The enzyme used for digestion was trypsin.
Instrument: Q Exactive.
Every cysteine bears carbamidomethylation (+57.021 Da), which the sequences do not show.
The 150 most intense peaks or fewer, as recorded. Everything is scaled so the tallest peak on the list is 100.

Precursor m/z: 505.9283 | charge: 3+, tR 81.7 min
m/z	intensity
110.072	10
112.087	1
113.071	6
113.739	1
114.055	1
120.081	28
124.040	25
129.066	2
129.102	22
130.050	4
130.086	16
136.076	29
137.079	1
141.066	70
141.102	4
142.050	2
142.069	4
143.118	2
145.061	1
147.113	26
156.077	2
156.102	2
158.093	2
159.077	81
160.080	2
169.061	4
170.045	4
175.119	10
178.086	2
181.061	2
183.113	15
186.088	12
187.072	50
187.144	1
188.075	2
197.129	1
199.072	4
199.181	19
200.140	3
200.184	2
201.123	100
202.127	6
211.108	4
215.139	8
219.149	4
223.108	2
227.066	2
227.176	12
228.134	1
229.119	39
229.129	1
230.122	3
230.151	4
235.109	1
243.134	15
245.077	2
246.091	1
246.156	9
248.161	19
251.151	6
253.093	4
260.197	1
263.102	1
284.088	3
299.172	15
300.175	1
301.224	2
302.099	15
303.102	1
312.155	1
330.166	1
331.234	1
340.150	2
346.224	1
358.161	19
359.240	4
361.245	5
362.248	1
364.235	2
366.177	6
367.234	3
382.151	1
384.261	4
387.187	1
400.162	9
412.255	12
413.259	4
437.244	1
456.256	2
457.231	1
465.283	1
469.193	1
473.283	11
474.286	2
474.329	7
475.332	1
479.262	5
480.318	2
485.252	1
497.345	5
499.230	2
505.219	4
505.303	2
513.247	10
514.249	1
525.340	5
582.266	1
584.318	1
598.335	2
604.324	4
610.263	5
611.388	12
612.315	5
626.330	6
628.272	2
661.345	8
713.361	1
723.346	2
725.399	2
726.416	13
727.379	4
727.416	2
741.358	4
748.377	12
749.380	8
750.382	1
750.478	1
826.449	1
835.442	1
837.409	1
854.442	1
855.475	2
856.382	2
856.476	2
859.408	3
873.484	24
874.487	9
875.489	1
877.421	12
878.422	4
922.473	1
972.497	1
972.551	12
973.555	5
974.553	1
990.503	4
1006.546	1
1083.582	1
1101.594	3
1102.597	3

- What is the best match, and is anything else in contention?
  GEDLEVFDHLLTK (99%)

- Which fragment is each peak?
  Imm-H 110.072, Imm-F 120.081, y1-H2O+ 129.102, y1-NH3+ 130.086, y1+ 147.113, a2+ 159.077, a2+ iso1 160.080, b2-H2O+ 169.061, b2+ 187.072, b2+ iso1 188.075, y2-H2O+ 230.151, y2+ 248.161, b3-H2O+ 284.088, b3+ 302.099, b3+ iso1 303.102, internal EDL-H2O 340.150, internal EDL 358.161, y3+ 361.245, y3+ iso1 362.248, internal HLL 364.235, internal DHL 366.177, internal FDH 400.162, y7++ 437.244, internal DLEV 457.231, internal HLLT 465.283, y4+ 474.329, y4+ iso1 475.332, internal DHLL 479.262, internal VFDH 499.230, internal FDHL 513.247, internal FDHL iso1 514.249, y5+ 611.388, y6+ 726.416, y6+ iso1 727.416, y7-H2O+ 855.475, y7-H2O+ iso1 856.476, y7+ 873.484, y7+ iso1 874.487, y7+ iso2 875.489, y8+ 972.551, y8+ iso1 973.555, y8+ iso2 974.553, y9-H2O+ 1083.582, y9+ 1101.594, y9+ iso1 1102.597

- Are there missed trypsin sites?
  None.